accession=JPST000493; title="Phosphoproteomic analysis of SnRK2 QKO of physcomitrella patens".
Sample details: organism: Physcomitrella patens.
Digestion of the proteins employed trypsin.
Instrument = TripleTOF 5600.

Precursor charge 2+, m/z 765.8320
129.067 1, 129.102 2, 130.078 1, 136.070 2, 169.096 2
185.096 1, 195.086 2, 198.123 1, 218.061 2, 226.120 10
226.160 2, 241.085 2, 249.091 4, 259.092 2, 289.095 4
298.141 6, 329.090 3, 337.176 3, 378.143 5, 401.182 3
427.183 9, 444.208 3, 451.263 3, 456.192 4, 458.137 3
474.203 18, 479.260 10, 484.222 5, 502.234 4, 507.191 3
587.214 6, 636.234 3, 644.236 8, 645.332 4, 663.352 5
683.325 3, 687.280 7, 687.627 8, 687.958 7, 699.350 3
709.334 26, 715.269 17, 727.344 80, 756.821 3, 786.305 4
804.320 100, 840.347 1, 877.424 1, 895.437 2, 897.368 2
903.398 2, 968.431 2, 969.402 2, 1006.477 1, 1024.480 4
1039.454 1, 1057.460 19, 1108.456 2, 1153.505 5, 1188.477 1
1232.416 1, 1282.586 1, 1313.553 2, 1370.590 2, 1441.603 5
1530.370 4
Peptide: M[Oxidation]TPQPGVPAEEC[Carbamidomethyl]GAA (confident, 99%)
Backbone bonds with an ion: 10 of 14
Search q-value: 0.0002
Fragment matches: y4 = 378.143; y5 = 507.191; y6 = 636.234; y8 = 804.320; y9 = 903.398; y11 = 1057.460; y13 = 1282.586; b2 = 249.091; b4 = 474.203; b7 = 727.344; b9 = 895.437; b10 = 1024.480; b11 = 1153.505; b12 = 1313.553; b13 = 1370.590; b14 = 1441.603; y8-H2O = 786.305; y11-H2O = 1039.454; b4-H2O = 456.192; b7-CH4SO = 663.352; b7-H2O = 709.334; b9-H2O = 877.424; b10-H2O = 1006.477; a7 = 699.350; precursor-H2O++ = 756.821; internal GA = 129.067; internal PA = 169.096; internal PQ-CO = 198.123; internal C[Carbamidomethyl]G = 218.061; internal PQ = 226.120; internal EE = 259.092; internal C[Carbamidomethyl]GA = 289.095; internal PAE = 298.141; internal PAEE = 427.183; internal PQPGV = 479.260; internal PAEEC[Carbamidomethyl] = 587.214; internal PAEEC[Carbamidomethyl]G = 644.236